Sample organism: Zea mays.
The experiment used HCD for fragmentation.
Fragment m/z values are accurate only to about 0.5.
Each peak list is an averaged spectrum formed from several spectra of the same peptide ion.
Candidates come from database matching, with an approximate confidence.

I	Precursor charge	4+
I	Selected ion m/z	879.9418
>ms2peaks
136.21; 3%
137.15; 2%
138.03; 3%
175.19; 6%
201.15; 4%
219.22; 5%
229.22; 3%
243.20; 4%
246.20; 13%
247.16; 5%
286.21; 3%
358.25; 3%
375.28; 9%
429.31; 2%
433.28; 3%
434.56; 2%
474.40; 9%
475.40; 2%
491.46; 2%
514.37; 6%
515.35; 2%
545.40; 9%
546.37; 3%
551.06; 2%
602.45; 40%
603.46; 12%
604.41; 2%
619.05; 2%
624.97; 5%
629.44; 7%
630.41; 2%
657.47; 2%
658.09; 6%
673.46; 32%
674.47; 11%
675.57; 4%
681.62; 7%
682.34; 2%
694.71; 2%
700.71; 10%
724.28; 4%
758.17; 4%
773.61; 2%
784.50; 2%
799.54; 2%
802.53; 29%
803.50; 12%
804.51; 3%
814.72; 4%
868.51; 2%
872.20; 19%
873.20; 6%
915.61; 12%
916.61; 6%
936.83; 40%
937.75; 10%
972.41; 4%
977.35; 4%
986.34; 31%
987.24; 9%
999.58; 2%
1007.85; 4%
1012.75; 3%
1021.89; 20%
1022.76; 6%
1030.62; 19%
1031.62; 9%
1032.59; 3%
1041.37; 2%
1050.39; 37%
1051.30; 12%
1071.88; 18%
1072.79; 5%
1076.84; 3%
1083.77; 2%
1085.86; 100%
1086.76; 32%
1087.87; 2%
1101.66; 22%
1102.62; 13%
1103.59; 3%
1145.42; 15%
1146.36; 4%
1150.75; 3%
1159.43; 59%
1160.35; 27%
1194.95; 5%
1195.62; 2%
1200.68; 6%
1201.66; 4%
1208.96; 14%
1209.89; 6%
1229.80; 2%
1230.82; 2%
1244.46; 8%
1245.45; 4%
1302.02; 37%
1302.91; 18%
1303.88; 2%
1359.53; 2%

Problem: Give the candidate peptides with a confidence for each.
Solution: RELDDVASLTEERLDEVAGAFVADLEAGAVEAR - 99%

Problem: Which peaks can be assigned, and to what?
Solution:
- 175.19: y1
- 229.22: y2-NH3
- 246.20: y2
- 286.21: b2
- 358.25: y3-NH3
- 375.28: y3
- 474.40: y4
- 475.40: y4 13C
- 514.37: b4
- 515.35: b4 13C
- 545.40: y5
- 546.37: y5 13C
- 602.45: y6
- 603.46: y6 13C
- 629.44: b5
- 630.41: b5 13C
- 673.46: y7
- 674.47: y7 13C
- 700.71: b19^3
- 784.50: y8-H2O
- 799.54: b7
- 802.53: y8
- 803.50: y8 13C
- 915.61: y9
- 916.61: y9 13C
- 936.83: b16^2
- 986.34: b17^2
- 999.58: b9
- 1021.89: b18^2
- 1030.62: y10
- 1031.62: y10 13C
- 1050.39: b19^2
- 1085.86: b20^2
- 1101.66: y11
- 1102.62: y11 13C
- 1159.43: b21^2
- 1200.68: y12
- 1208.96: b22^2 or y23^2
- 1229.80: b11
- 1244.46: b23^2
- 1302.02: b24^2

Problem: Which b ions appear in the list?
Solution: b2, b4, b5, b7, b9, b11, b16, b17, b18, b19, b20, b21, b23 and b24.

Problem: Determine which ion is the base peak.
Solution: m/z 1085.86 corresponds to b20^2, i.e. the first 20 residues (RELDDVASLTEERLDEVAGA), charge 2+.